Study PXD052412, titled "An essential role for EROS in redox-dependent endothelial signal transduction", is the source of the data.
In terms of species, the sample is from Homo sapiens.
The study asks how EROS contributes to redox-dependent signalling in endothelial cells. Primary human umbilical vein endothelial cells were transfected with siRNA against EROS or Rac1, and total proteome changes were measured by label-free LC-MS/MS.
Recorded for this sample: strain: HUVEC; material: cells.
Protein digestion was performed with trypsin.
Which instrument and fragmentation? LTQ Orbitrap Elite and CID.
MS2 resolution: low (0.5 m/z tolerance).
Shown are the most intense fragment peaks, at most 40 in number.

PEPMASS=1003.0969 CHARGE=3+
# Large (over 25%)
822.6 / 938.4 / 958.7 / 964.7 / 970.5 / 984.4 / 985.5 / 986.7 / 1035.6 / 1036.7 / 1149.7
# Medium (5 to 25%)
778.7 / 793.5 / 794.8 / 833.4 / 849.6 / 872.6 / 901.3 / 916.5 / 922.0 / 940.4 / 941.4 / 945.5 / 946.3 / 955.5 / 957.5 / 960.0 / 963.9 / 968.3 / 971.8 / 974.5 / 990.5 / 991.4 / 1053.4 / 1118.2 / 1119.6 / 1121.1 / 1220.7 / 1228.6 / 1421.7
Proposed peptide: EDEKGDDVDDPENQN(deam)SALADTDASGGLTK
Reliability: 0.35
Not ruled out: EDEKGDDVDDPEN(deam)QNSALADTDASGGLTK (prob. 0.10)
Ions assigned (best match): 849.6 (y9), 964.7 (y10), 1035.6 (y11), 1421.7 (y15), 945.5 (y19 2+), 985.5 (b9-H2O), 986.7 (b9-H2O isotope), 1036.7 (y11 isotope)